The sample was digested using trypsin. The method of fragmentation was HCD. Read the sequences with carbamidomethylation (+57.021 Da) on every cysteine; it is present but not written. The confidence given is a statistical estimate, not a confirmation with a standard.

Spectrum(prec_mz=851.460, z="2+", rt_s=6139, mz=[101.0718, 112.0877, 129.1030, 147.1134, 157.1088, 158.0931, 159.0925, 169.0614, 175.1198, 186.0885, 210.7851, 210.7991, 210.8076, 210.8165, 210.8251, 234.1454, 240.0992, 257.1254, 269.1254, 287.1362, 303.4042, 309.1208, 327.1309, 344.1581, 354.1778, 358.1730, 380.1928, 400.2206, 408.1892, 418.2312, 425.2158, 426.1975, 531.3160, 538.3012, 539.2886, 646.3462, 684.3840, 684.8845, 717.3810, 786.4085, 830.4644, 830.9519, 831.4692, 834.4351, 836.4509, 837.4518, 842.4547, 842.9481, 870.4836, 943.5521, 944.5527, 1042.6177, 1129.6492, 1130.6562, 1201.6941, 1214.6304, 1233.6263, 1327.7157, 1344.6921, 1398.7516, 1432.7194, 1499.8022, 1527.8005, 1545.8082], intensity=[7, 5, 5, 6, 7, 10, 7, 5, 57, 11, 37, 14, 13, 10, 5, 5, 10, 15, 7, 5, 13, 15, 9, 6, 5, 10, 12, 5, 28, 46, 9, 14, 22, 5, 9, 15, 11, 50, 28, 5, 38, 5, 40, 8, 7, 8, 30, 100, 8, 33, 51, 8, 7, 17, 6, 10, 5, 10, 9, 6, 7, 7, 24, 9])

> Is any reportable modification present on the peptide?
Nope.

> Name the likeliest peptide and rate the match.
RIAQSSINWSALAER 99%

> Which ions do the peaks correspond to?
101.0718 = imm Q, 112.0877 = imm R-NH3, 157.1088 = y1-H2O, 158.0931 = y1-NH3, 159.0925 = imm W, 175.1198 = y1, 287.1362 = y2-NH3, 358.1730 = y3-NH3, 400.2206 = IAQS internal, 842.4547 = p-H2O 2+, 842.9481 = p-NH3 2+, 870.4836 = b8, 1214.6304 = b11, 1233.6263 = y11, 1327.7157 = b12, 1398.7516 = b13, 1432.7194 = y13, 1499.8022 = a14, 1527.8005 = b14, 1545.8082 = y14

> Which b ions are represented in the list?
b8, b11, b12, b13 and b14.

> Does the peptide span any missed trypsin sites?
Yes: after R1 (1 in all).